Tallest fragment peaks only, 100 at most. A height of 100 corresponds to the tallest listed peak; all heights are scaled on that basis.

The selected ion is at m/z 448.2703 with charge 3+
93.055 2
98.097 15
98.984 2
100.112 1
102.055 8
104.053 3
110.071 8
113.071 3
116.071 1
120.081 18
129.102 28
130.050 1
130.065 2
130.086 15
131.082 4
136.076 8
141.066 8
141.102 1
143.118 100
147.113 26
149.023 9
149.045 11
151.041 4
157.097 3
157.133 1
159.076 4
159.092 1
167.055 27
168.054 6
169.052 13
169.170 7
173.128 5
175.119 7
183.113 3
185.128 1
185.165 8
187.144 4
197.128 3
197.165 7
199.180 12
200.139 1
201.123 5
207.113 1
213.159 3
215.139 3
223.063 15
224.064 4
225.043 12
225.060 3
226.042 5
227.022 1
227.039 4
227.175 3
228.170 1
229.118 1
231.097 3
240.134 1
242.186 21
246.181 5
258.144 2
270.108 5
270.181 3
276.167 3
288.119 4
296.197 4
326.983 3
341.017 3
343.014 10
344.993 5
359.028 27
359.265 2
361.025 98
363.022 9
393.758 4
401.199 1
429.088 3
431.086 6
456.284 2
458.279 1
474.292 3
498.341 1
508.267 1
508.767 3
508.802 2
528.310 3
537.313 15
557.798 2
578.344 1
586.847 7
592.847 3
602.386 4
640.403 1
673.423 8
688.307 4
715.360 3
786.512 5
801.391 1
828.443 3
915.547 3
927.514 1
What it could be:
  [Carbamidomethyl]-IVGTELAKDIVK	0.85
  none of these	0.15
Calculated monoisotopic mass: 1341.7868 Da | Precursor error: +1.7 ppm | Matched intensity: 37% | Bonds covered: 11 of 11 | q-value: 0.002 | Neutral mass: 1341.789 Da | Order not fixed by the main ion series: none
Peak labels: y1 147.113, y2 246.181, y3 359.265, y4 474.292, y5 602.386, y6 673.423, y7 786.512, y7²⁺ 393.758, y8 915.547, y8²⁺ 458.279, y9²⁺ 508.802, y10²⁺ 537.313, y11²⁺ 586.847, b2 270.181, y1-H2O 129.102, y1-NH3 130.086, y2-H2O 228.170, y4-H2O 456.284, y10-H2O²⁺ 528.310, a1 143.118, a2 242.186, internal-VGT-H2O 240.134, internal-VGT 258.144, internal-GTE-H2O 270.108, internal-GTE 288.119, imm. E 102.055

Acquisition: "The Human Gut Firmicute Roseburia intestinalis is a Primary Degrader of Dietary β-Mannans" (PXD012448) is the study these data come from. In terms of species, the sample is from Roseburia intestinalis L1-82. The sample: strain: L1-82; genome: PRJNA30005; medium: YCFA with 0.5% glucose; time: mid-exponential phase. enzyme=trypsin. These are HCD spectra acquired on Q Exactive.